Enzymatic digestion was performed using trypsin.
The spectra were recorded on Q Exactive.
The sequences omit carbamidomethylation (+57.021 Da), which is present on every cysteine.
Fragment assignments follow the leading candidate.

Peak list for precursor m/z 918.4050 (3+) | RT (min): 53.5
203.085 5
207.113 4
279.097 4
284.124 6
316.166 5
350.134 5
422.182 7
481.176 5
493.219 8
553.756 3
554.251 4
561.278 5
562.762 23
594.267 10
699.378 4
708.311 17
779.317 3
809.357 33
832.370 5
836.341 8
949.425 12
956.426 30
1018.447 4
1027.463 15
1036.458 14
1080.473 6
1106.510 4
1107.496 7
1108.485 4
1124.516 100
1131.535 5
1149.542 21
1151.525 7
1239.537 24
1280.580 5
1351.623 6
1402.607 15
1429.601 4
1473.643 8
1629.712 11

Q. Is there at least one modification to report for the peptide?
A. No modification to report.

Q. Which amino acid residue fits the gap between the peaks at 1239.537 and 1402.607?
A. The interval measures 163.070 and matches tyrosine (Y), residue mass 163.063.

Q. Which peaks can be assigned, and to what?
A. 422.182 -> y3 +SCR, 493.219 -> y4 +A, 594.267 -> y5 +T, 708.311 -> y6 +N, 809.357 -> y7 +T, 956.426 -> y8 +F, 1027.463 -> y9 +A, 1124.516 -> y10 +P, 562.762 -> y10++, 1239.537 -> y11 +D, 1402.607 -> y12 +Y, 1473.643 -> y13 +A, 832.370 -> b8, 1036.458 -> b10 +FG, 1149.542 -> b11 +L, 1280.580 -> b12 +M, 1351.623 -> b13 +A, 1629.712 -> b15 +YD, 1106.510 -> y10-H2O, 1107.496 -> y10-NH3, 553.756 -> y10-H2O++, 554.251 -> y10-NH3++, 1018.447 -> b10-H2O, 1131.535 -> b11-H2O, 203.085 -> int MA, 279.097 -> int YD, 284.124 -> int DPA, 316.166 -> int PAF, 350.134 -> int AYD, 481.176 -> int MAYD

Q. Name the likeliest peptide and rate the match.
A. SIKTGDDDFGLMAYDPAFTNTASCR (highly likely, 90%)

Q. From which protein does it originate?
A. Citrate synthase (gltA, Q0RUE9), residues 35 to 59.

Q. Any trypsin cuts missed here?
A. 1 in total, after K3.

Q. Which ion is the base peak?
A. The peak at m/z 1124.516 is the ion y10, which here means the last 10 residues (PAFTNTASCR), charge 1+.

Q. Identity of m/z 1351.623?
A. m/z 1351.623 is due to b13, that is, the first 13 residues (SIKTGDDDFGLMA), charge 1+.